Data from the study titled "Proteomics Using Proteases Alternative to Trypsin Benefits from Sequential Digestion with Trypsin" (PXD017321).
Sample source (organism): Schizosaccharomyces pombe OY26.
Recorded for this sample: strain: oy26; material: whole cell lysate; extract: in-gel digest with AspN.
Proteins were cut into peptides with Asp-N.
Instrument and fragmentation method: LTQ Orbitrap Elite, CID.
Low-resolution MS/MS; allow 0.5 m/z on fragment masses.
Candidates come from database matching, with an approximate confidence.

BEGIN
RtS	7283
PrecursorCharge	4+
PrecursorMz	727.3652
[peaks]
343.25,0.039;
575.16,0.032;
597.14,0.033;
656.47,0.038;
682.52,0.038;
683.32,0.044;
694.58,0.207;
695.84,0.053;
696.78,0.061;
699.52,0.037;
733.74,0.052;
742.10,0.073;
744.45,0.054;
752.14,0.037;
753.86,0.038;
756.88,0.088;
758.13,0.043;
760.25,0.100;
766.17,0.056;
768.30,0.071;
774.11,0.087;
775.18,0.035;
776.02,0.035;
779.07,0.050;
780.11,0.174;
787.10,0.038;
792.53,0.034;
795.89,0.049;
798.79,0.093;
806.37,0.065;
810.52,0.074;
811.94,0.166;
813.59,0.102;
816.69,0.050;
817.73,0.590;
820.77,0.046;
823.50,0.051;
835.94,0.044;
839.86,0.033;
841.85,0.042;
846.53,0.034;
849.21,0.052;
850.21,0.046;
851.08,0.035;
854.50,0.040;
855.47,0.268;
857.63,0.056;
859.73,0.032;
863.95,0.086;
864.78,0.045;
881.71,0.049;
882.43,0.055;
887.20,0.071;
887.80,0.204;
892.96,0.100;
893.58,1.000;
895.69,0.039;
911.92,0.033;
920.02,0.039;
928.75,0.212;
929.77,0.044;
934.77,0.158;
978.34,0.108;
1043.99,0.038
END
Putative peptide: DLNILNHMVETNAEYLMELTNKTKA as its M+1 isotope
Confidence: 35%
Other candidates: DLNILNHMVETN(deam)AEYLMELTNKTKA [20%]; DLNILNHMVETNAEYLMELTN(deam)KTKA [20%]
Neutral mass: 2905.432 Da (M+1 peak)
Assigned peaks under the best match: 343.25: b3 | 683.32: b6 | 756.88: y13++ | 780.11: y20+++ | 813.59: y14++ | 817.73: y21+++ | 863.95: y15++ | 893.58: y23+++ | 928.75: y16++ | 978.34: y17++